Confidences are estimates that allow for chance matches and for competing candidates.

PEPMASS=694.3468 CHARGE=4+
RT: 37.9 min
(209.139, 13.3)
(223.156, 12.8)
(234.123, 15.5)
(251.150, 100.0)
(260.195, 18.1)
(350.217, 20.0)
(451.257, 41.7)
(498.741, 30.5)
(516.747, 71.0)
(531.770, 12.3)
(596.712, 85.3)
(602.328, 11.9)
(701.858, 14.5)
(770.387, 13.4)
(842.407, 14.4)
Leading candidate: IHVSDQEIQNAHASLDDNRLEELK
Conf.: 0.90
Chemical formula: C116H188N36O43
Mass error: -1.8 ppm
Explained intensity: 46%
Bond coverage: 6 of 23
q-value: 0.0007
Observed mass: 2773.358 Da
Order not fixed by the main ion series: I1-H2, S4-A11, A13-D17, N18-E22, L23-K24
What each peak is:
a_2	223.156
b_2	251.150
y_2	260.195
b_3	350.217
y_7++	451.257
y_12++	701.858
y_13++	770.387

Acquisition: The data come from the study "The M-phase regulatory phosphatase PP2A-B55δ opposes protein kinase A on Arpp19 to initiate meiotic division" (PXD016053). Species of origin: Xenopus laevis. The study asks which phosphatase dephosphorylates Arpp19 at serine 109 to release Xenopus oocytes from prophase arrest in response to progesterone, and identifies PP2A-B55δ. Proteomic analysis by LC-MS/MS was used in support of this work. Proteins were digested with trypsin. Analysis was carried out on Q Exactive Plus.